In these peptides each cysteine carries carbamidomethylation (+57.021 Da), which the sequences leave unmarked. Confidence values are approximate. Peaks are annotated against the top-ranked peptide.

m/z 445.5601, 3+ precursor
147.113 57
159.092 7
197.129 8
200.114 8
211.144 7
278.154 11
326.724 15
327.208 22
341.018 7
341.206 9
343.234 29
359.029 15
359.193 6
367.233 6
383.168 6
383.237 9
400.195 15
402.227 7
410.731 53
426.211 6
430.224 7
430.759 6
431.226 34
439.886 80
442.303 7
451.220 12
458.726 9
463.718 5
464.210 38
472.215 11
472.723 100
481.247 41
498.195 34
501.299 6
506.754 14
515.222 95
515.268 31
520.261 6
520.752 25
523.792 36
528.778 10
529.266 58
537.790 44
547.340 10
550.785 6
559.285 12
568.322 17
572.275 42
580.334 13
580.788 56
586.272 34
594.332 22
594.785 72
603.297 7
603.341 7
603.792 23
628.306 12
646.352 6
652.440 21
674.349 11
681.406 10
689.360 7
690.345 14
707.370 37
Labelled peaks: 147.113 y1, 200.114 b1, 278.154 y2, 383.168 b3-NH3, 400.195 b3, 410.731 y6^2+, 430.224 internal LCR, 439.886 precursor-NH3^3+, 463.718 b7-H2O^2+, 464.210 b7-NH3^2+, 472.723 b7^2+, 498.195 b4-NH3, 515.222 b4, 520.261 b8-H2O^2+, 520.752 b8-NH3^2+, 529.266 b8^2+, 547.340 y4, 586.272 b9-NH3^2+, 594.785 b9^2+, 628.306 b5, 690.345 y5-NH3, 707.370 y5
Ranking:
1) (+43.01)-RAEDLCRLMK (probable)
Formula: C53H95N19O17S2
Calculated mass: 1333.6595 Da
Error: -0.8 ppm
Intensity explained: 54%
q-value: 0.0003
Source protein: Leucine zipper protein 1 (LUZP1, Q86V48)
Residues the ladder does not order: A2-E3

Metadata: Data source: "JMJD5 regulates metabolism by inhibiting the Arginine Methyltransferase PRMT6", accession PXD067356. Species in the dataset: Homo sapiens and Mus musculus. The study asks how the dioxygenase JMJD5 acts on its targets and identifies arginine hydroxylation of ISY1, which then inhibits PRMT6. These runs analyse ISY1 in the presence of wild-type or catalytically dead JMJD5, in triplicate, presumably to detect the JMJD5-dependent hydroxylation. Experimental condition: genotype: JMJD5 catalytically dead mutant. Digestion was done with trypsin. Instrument: Orbitrap Fusion Lumos (fragmentation by HCD).